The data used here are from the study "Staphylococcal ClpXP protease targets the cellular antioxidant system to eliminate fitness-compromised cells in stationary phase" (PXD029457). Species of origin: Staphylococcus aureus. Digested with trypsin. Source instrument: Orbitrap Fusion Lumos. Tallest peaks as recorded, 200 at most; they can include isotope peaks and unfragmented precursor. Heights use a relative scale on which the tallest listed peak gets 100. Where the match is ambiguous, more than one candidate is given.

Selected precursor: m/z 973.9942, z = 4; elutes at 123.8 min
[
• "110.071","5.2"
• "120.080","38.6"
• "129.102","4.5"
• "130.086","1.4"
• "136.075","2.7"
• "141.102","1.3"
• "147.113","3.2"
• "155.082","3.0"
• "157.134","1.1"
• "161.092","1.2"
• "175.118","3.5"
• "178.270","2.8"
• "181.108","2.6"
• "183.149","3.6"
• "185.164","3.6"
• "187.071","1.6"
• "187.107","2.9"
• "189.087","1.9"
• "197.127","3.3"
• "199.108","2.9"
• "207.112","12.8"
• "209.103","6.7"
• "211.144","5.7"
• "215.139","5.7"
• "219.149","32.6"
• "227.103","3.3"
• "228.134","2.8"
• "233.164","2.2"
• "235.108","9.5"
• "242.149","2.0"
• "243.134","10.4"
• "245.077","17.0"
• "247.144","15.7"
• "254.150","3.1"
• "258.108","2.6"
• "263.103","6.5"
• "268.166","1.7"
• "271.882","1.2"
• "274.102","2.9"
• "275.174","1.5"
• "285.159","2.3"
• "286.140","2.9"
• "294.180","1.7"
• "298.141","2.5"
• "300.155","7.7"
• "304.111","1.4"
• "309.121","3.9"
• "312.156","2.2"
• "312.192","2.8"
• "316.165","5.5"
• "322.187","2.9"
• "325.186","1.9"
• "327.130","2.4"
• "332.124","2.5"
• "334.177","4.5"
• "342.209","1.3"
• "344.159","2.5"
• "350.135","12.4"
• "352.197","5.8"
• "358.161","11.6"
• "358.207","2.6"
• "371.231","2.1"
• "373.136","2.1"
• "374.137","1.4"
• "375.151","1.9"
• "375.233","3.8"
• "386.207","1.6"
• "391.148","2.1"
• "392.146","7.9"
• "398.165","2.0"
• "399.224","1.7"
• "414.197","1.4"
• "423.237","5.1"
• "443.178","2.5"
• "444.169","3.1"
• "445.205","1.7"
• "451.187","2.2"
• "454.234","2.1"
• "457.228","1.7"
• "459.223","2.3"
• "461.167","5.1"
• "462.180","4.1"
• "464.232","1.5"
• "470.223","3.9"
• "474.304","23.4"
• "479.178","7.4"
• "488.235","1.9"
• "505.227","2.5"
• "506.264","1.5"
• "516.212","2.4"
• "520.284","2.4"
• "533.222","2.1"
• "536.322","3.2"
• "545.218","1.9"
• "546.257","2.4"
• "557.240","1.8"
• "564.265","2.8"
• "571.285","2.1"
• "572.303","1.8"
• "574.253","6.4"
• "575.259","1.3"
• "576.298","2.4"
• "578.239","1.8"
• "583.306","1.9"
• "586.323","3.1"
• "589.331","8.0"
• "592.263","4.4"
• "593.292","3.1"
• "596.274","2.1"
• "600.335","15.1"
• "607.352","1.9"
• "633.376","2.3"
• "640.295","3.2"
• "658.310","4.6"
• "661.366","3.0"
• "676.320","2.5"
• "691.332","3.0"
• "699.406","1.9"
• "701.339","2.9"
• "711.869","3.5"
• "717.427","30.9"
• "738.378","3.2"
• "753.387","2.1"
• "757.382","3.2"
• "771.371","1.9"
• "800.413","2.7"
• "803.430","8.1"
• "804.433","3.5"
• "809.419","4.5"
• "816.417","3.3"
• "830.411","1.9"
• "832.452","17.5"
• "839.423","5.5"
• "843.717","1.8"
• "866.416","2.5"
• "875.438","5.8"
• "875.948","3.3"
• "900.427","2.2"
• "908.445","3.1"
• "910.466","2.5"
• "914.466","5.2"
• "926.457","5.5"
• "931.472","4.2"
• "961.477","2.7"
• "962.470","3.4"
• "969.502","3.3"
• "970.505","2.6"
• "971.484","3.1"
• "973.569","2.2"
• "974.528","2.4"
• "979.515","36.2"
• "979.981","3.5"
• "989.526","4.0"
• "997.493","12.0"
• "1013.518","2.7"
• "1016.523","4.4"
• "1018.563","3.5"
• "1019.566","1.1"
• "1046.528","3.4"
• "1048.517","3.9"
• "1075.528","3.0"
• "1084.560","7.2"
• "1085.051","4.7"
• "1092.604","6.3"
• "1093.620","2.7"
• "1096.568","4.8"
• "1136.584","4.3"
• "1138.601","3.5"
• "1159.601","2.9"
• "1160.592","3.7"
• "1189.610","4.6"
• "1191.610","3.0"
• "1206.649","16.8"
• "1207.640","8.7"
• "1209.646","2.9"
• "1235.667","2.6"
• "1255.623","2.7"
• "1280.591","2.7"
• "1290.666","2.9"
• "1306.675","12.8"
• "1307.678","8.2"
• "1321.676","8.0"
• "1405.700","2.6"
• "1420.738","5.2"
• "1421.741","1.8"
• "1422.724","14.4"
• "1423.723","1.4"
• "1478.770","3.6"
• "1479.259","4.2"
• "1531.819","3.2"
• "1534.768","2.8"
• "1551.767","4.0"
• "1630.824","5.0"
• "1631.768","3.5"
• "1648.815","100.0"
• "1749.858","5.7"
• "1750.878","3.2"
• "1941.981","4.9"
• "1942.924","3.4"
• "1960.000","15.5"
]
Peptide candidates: {"FVSFDELVSTSDAITIHAPLTPETDNLFDKDVLSR": "99%"}
PTMs: none | Molecular formula: C174H270N42O59 | Monoisotopic mass: 3891.9418 Da | Bonds covered: 20 of 34 | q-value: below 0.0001
Fragment annotation: 110.071 = H immonium | 120.080 = F immonium | 161.092 = internal-ST-28 | 175.118 = y1 | 181.108 = internal-HA-28 | 183.149 = internal-PL-28 | 187.071 = internal-DA | 187.107 = internal-VS | 189.087 = internal-ST | 197.127 = internal-IT-18 | 199.108 = internal-TP | 207.112 = internal-SF-28 | 209.103 = internal-HA | 211.144 = internal-PL | 215.139 = internal-IT | 219.149 = a2 | 227.103 = internal-PE | 228.134 = internal-NL | 235.108 = internal-SF | 243.134 = internal-EL | 245.077 = internal-DE | 247.144 = b2 | 263.103 = internal-FD | 274.102 = internal-SDA | 294.180 = internal-PLT-18 | 300.155 = internal-DAI | 312.192 = internal-PLT | 316.165 = b3-18 | 322.187 = internal-IHA | 332.124 = internal-SFD-18 | 334.177 = b3 | 350.135 = internal-SFD | 352.197 = internal-TIH | 358.161 = internal-DEL | 358.207 = y3-17 | 374.137 = internal-FDE-18 | 375.151 = internal-TSDA | 375.233 = y3 | 391.148 = internal-STSD | 392.146 = internal-FDE | 423.237 = internal-TIHA | 443.178 = internal-PETD | 457.228 = internal-DELV | 474.304 = y4 | 479.178 = internal-SFDE | 505.227 = internal-FDEL | 572.303 = y5-17 | 589.331 = y5 | 596.274 = b5 | 711.869 = y12^2+ | 717.427 = y6 | 832.452 = y7 | 875.438 = y15^2+ | 979.515 = y8 | 1084.560 = y19^2+ | 1092.604 = y9 | 1189.610 = y10-17 | 1191.610 = y21^2+ | 1206.649 = y10 | 1321.676 = y11 | 1405.700 = y12-17 | 1422.724 = y12 | 1423.723 = y12 13C | 1551.767 = y13 | 1630.824 = y14-18 | 1648.815 = y14 | 1749.858 = y15 | 1941.981 = y17-18 | 1960.000 = y17